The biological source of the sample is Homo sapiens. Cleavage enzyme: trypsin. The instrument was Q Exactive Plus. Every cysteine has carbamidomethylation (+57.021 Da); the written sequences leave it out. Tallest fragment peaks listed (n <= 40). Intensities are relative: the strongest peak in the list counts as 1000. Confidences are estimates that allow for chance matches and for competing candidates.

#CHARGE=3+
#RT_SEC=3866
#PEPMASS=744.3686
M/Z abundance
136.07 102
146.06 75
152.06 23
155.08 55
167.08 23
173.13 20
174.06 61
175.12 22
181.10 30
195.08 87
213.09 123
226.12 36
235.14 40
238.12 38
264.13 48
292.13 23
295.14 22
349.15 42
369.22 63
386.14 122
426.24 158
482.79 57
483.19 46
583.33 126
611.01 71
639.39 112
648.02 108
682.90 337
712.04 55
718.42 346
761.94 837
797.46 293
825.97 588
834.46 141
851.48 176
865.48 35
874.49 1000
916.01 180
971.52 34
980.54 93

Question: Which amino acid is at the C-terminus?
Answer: R (arginine).

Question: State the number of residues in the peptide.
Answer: Number of residues: 21.

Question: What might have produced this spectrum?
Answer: (ac)-MET(ph)PGASASSLLLPAASRPPR, 0.99

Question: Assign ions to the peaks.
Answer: y1 at 175.12, y3 at 369.22, y8 at 851.48, y8^2+ at 426.24, y9^2+ at 482.79, y12^2+ at 639.39, y13^2+ at 682.90, y14^2+ at 718.42, y15^2+ at 761.94, y16^2+ at 797.46, y17^2+ at 825.97, y18^2+ at 874.49, y18^3+ at 583.33, b1 at 174.06, y8-NH3 at 834.46, y18-H2O^2+ at 865.48, y19-H3PO4^2+ at 916.01, y20-H3PO4^2+ at 980.54, b3-H3PO4 at 386.14, b4-H3PO4 at 483.19, a1 at 146.06, int(PG) at 155.08, int(PGA) at 226.12